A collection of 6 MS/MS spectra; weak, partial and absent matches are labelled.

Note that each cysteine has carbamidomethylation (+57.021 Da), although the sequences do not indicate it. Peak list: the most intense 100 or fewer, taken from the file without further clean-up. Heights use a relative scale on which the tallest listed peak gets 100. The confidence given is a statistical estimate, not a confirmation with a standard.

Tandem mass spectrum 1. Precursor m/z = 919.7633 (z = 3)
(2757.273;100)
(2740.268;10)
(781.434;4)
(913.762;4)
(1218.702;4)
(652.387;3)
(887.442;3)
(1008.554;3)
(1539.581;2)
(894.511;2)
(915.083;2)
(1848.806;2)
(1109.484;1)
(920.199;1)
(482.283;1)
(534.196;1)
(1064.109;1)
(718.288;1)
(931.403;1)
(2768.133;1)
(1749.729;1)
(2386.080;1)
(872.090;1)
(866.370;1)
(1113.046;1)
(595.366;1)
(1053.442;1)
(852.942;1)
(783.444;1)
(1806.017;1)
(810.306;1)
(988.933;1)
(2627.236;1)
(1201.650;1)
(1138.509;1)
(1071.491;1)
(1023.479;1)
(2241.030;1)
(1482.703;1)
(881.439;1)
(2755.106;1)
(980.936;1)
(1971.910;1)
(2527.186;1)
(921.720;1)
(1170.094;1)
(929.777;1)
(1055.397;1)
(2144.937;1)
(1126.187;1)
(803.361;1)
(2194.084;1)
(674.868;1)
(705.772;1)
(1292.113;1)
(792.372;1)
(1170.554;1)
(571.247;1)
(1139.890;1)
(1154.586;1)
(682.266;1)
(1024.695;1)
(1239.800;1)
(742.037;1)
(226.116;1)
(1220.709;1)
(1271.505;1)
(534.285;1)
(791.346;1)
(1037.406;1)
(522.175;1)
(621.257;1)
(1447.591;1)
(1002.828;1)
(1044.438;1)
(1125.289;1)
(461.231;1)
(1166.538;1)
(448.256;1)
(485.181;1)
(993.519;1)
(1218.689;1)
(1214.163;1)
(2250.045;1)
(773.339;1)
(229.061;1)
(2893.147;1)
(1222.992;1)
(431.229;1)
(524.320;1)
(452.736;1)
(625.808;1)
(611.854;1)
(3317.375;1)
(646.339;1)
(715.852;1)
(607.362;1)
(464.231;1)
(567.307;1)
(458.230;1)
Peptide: ETTSDPSRT[Phospho]PEEEPLNLEGLVAHR (more likely than not, 75%)
Labelled peaks: y4 at 482.283, b5 at 534.196, y5 at 595.366, y6 at 652.387, b12++ at 705.772, b7 at 718.288, y7 at 781.434, b14-NH3++ at 810.306, b15-H2O++ at 866.370, y8 at 894.511, p-H2O+++ at 913.762, b17++ at 988.933, y9 at 1008.554, b9-H2O at 1037.406, b18-H2O++ at 1044.438, b18++ at 1053.442, b9 at 1055.397, b20++ at 1138.509, y11-NH3 at 1201.650, y11 at 1218.702, b13 at 1539.581, b15 at 1749.729, b19-H2O at 2144.937, y22 at 2527.186, p at 2757.273

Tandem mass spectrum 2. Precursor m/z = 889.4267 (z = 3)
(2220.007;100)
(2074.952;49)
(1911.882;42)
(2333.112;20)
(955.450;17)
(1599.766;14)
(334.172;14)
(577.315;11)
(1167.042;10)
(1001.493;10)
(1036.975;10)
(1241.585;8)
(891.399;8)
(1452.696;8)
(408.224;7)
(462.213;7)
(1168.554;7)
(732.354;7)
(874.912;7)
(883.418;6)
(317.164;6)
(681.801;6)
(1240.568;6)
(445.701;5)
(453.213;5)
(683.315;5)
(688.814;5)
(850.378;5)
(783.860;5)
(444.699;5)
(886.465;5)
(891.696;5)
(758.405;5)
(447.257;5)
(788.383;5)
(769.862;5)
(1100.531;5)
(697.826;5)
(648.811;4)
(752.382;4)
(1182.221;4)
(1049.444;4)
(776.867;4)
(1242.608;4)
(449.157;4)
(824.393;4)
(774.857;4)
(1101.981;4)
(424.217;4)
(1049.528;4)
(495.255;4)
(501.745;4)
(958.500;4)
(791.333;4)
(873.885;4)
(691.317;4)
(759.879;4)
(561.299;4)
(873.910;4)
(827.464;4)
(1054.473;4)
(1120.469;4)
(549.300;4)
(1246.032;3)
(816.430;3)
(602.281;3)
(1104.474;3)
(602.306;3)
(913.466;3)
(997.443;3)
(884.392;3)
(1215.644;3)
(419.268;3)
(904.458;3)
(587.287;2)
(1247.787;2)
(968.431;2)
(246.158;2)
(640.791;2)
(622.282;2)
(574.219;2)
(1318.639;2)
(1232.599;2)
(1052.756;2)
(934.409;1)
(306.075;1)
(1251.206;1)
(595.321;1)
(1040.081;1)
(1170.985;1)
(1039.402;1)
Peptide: no peptide assigned

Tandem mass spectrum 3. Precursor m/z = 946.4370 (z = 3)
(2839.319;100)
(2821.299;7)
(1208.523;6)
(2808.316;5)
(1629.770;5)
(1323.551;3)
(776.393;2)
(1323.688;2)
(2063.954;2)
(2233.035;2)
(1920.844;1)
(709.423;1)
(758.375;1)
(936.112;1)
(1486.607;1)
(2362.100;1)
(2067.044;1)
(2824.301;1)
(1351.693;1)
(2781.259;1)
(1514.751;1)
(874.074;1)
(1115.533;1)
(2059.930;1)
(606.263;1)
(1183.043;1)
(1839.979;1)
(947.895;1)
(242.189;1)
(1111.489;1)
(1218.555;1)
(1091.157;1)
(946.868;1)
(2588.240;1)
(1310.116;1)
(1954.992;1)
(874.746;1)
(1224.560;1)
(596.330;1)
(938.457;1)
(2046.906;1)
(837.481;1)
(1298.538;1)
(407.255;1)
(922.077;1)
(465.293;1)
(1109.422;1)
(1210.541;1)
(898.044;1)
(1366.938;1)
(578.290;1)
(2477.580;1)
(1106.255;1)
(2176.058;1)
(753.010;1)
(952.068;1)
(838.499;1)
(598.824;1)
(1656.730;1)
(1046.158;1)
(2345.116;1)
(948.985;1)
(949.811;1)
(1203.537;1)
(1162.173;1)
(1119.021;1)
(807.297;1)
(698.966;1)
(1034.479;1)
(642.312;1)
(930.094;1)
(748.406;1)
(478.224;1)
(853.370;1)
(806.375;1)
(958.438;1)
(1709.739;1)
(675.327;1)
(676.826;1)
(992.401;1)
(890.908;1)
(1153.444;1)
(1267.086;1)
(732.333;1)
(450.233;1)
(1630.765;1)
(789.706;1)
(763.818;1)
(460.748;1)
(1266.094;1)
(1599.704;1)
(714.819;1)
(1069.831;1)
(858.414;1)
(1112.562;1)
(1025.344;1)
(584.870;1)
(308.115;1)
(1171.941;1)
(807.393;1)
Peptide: IKPEGAIQN[Deamidated]NDGLYDPDCDEQGLFK (less likely, 25%); alternatively IKPEGAIQNN[Deamidated]DGLYDPDCDEQGLFK (less likely, 25%); alternatively IKPEGAIQ[Deamidated]NNDGLYDPDCDEQGLFK (less likely, 5%)
Labelled peaks (top candidate): b2 at 242.189, b7 at 709.423, b8 at 837.481, y17-NH3++ at 992.401, y10 at 1208.523, y11 at 1323.551, a13 at 1323.688, b13 at 1351.693, y12 at 1486.607, b14 at 1514.751, y13 at 1599.704, b15 at 1629.770, b15 isotope at 1630.765, y14 at 1656.730

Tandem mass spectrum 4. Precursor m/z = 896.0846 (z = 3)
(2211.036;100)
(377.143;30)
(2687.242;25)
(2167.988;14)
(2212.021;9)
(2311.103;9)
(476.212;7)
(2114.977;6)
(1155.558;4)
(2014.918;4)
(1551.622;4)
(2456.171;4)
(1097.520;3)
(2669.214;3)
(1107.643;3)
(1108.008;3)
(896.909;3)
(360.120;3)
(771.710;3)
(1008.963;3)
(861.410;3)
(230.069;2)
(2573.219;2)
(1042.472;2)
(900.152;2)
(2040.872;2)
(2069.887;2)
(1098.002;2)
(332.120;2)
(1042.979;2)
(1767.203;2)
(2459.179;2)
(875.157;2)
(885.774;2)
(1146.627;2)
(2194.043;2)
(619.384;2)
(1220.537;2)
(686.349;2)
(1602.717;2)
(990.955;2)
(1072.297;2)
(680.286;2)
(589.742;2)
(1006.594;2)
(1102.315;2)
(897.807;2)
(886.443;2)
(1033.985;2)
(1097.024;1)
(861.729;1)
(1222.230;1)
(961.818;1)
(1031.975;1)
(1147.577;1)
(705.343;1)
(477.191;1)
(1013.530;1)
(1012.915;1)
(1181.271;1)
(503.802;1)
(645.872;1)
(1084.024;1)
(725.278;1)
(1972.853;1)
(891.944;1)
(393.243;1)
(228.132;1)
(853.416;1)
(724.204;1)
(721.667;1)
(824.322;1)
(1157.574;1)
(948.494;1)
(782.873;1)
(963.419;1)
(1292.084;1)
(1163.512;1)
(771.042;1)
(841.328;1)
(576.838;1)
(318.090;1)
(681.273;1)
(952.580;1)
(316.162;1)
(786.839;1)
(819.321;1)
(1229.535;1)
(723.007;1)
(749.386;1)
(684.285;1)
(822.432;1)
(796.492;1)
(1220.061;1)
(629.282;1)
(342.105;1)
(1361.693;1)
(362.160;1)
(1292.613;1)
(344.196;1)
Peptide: NDFVPVFESSSNSMTFQIVTGLTK plus a calcium ion in place of two protons (+37.947 Da), site not determined (about even, 40%)
Labelled peaks: int FVP at 344.196, b3-NH3 at 360.120, b3 at 377.143, b4 at 476.212, y9++ at 503.802, y9 at 1006.594, y20-H2O++ at 1097.024, y20-NH3++ at 1097.520, y10 at 1107.643, y21++ at 1155.558, y18 at 2014.918, y20 at 2211.036, y20 isotope at 2212.021

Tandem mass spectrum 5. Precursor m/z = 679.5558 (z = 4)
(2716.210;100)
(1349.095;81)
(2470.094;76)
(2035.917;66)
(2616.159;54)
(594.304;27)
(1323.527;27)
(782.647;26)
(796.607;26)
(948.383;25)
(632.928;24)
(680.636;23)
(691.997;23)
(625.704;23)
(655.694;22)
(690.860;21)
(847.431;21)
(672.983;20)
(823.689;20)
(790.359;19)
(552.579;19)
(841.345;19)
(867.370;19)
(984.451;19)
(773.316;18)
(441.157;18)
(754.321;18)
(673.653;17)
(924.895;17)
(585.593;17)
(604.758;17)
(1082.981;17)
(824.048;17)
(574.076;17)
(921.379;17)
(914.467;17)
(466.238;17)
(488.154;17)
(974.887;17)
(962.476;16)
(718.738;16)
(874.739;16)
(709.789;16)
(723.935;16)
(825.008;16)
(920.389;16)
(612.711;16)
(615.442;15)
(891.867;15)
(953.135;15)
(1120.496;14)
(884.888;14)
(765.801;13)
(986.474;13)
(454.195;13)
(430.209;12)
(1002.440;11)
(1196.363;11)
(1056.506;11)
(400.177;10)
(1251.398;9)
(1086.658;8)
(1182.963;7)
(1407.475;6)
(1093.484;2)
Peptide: VFGETTNSLSVAWDHADGPVQQYR and a calcium ion in place of two protons (+37.947 Da), position not fixed by the fragments (about even, 40%)
Labelled peaks: y3 at 466.238, y4 at 594.304, y22+++ at 823.689, y7 at 847.431, y8 at 962.476, y19-NH3++ at 1082.981, y11 at 1323.527, y23 at 2616.159

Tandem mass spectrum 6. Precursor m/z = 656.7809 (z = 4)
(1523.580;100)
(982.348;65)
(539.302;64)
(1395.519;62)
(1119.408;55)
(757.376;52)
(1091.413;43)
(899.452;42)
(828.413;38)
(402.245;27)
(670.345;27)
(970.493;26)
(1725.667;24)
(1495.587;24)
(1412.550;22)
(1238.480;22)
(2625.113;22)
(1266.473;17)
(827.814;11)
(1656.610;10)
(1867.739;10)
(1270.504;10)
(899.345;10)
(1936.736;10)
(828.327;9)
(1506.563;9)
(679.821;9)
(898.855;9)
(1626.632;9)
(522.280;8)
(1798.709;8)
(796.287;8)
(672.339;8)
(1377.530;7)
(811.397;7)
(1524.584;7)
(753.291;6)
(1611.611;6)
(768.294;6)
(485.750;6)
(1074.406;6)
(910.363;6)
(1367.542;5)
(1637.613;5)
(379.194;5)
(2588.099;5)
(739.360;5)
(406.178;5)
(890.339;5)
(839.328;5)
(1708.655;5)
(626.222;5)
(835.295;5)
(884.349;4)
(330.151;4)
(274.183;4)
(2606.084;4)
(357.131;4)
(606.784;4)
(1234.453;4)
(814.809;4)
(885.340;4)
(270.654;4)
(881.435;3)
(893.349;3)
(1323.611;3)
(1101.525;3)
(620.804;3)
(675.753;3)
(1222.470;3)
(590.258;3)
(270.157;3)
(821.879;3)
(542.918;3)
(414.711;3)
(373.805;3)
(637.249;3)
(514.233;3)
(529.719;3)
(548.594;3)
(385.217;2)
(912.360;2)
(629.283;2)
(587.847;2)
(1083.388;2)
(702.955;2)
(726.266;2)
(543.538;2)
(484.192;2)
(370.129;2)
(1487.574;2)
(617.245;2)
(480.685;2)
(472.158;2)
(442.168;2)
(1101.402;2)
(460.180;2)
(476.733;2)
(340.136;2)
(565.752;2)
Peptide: FGCRDCADHFEQMAAASMHQVR (almost certain, 99%)
Matched intensity: 77% | Backbone bonds with an ion: 15 of 21
Labelled peaks: y4++ at 270.157, y2 at 274.183, b9+++ at 373.805, y6++ at 379.194, y3-NH3 at 385.217, y3 at 402.245, y7++ at 414.711, y9++ at 485.750, y4-NH3 at 522.280, y4 at 539.302, y19++++ at 565.752, y11-NH3++ at 606.784, y5 at 670.345, y12++ at 679.821, y6-H2O at 739.360, b12-H2O++ at 753.291, y6 at 757.376, a6 at 768.294, b6 at 796.287, y7-NH3 at 811.397, y14++ at 821.879, b13++ at 827.814, y7 at 828.413, y8-H2O at 881.435, b15-NH3++ at 890.339, b15++ at 898.855, y8 at 899.452, y9 at 970.493, b8 at 982.348, a9 at 1091.413, b9-H2O at 1101.402, y10 at 1101.525, b9 at 1119.408, a10 at 1238.480, b10 at 1266.473, b11-H2O at 1377.530, b11 at 1395.519, a12 at 1495.587, b12-NH3 at 1506.563, b12 at 1523.580, b12 isotope at 1524.584, b13-NH3 at 1637.613, b14-NH3 at 1708.655, b14 at 1725.667, b16 at 1867.739, b17-H2O at 1936.736

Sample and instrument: Taxon: Mus musculus. Digest: trypsin. Acquired on timsTOF Pro. Charge deconvolution was applied to those fragments whose charge was readable.